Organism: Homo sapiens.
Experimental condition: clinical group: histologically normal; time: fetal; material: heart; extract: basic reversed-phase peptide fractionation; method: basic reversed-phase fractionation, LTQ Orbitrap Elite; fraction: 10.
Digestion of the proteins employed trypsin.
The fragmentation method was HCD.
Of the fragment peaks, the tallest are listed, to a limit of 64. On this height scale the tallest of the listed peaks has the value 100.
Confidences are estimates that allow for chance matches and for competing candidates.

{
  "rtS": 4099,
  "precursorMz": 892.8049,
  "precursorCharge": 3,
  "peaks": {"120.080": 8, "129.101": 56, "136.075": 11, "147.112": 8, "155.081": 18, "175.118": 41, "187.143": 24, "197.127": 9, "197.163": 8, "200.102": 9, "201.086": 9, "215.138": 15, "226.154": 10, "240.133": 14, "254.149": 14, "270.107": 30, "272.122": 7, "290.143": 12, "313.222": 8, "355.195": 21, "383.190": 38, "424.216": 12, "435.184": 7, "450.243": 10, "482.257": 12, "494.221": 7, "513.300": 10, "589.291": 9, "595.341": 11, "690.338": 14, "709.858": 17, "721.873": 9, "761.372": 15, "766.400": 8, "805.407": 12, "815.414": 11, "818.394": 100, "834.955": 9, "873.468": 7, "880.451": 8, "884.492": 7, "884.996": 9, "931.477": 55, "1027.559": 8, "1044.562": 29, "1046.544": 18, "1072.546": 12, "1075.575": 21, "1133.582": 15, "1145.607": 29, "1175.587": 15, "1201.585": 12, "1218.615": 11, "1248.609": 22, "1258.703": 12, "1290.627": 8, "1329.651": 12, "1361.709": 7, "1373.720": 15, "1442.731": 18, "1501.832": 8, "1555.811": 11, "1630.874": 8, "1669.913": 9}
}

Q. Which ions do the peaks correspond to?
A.
immonium Y	136.075
y1	175.118
internal LT-28	187.143
internal LT-18	197.127
internal AE	201.086
internal LT	215.138
internal AEA	272.122
y2	290.143
b3	313.222
internal AEAY	435.184
b5	513.300
y5	589.291
y6	690.338
b12^2	709.858
y7	761.372
b13^2	766.400
b7	805.407
y8	818.394
b15^2	873.468
y9	931.477
y10	1044.562
b9	1046.544
y11	1145.607
b10	1175.587
y12	1258.703
y13	1373.720

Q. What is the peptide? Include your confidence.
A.
1. KLAEAYEQIEKDLTLLGATAVEDR | secure, 99%

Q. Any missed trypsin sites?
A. Number missed: 2, directly after K1 and K11.